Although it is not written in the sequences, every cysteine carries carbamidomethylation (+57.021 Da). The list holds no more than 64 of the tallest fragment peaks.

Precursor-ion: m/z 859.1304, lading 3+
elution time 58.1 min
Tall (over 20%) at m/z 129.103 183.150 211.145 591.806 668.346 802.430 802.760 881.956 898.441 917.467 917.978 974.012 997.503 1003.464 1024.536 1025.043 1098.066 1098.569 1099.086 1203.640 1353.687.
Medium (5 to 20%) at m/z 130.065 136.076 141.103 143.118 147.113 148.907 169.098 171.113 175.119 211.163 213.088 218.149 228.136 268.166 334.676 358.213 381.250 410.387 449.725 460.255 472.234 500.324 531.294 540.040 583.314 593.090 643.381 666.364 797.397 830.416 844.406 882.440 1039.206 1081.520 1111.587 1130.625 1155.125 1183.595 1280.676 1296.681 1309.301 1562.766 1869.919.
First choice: VAPLFTLASITTDIIVTEHANQAK with a sodium ion in place of a proton (+21.982 Da) (unlocalised) [0.90]
Protein: Ceramide kinase (CERK, Q8TCT0)
Labelled peaks: 147.11 y1, 218.15 y2, 460.26 y4, 531.29 y5, 668.35 y6, 334.68 y6++, 797.40 y7, 898.44 y8, 449.73 y8++, 997.50 y9, 1562.77 y14, 881.96 y16++, 917.47 y17++, 974.01 y18++, 1024.54 y19++, 1098.07 y20++, 802.43 y22+++, 171.11 b2, 268.17 b3, 381.25 b4, 129.10 y1-H2O, 143.12 a2, 358.21 int PLF, 643.38 int PLFTLA, 802.76 y22+++ isotope, 1025.04 y19++ isotope, 1098.57 y20++ isotope

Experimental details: Material from Homo sapiens was analysed. Sample details: material: lens fiber cells; extract: urea-insoluble fraction. Proteins were digested with trypsin. Spectra were acquired by HCD fragmentation; the instrument was Q Exactive.